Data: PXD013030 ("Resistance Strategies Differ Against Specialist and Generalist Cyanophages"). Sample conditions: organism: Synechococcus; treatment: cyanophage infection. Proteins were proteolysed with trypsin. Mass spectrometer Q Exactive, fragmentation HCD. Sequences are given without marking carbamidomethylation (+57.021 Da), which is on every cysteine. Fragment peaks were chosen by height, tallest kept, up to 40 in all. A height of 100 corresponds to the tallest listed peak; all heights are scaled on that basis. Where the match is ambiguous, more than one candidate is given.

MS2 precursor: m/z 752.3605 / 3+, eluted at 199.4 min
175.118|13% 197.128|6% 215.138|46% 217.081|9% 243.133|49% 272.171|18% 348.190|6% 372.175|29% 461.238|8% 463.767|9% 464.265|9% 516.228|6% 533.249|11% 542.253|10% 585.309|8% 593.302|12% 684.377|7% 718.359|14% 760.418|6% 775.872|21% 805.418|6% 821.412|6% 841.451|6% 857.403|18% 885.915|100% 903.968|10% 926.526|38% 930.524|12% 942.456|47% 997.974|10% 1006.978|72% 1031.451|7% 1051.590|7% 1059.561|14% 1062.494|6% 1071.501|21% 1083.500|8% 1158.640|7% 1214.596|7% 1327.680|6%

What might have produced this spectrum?
LEELGYDLTREDLDEAFAR (confident)

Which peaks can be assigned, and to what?
y1 175.118; y5 593.302; y7 821.412; y9(2+) 533.249; y12(2+) 718.359; y13(2+) 775.872; y14(2+) 857.403; y15(2+) 885.915; y16(2+) 942.456; y17(2+) 1006.978; y18(2+) 1071.501; b2 243.133; b3 372.175; y17-18(2+) 997.974; y18-18(2+) 1062.494; a2 215.138